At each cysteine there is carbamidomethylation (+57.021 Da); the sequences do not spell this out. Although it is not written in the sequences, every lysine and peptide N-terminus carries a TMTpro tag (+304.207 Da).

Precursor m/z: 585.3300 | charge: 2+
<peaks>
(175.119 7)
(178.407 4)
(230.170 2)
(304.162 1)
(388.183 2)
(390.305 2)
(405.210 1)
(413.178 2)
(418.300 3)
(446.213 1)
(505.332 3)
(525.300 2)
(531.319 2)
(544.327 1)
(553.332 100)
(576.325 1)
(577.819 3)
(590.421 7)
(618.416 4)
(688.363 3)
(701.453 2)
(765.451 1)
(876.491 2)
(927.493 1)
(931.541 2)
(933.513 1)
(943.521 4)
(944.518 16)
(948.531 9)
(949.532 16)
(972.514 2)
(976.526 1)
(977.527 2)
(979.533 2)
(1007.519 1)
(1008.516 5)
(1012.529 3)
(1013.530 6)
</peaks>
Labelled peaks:
* 175.119 = y_1
* 304.162 = y_2
* 388.183 = y_3-NH3
* 390.305 = a_1
* 405.210 = y_3
* 418.300 = b_1
* 505.332 = b_2
* 553.332 = precursor-CH4SO++
* 576.325 = precursor-H2O++
* 590.421 = a_3
* 618.416 = b_3
* 688.363 = y_6-CH4SO
* 701.453 = b_4-CH4SO
* 765.451 = b_4
* 931.541 = b_6-CH4SO
* 977.527 = b_6-H2O
Suggested sequence: ISIM[Oxidation]TER
Conf.: fairly high
Next best: -
Modifications: oxidation on M4; Chemical formula: C43[13C]7H89N11[15N]2O16S; Explained intensity: 62%; Backbone bonds with an ion: 6 of 6; Precursor neutral mass: 1168.645 Da; Peptide ends: one end was not made by the enzyme

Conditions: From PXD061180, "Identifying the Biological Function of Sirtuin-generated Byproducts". Sample species: Homo sapiens. The sample: strain: HCT116; material: cell lysate; extract: soluble fraction after 48-58 °C heat gradient; multiplexed treatments: water control, O-acetyl-ADP-ribose, ADP-ribose, nicotinamide, NAD, AMP (1 mM each). Proteolysis: trypsin. Spectra were recorded on Orbitrap Fusion Lumos using HCD fragmentation.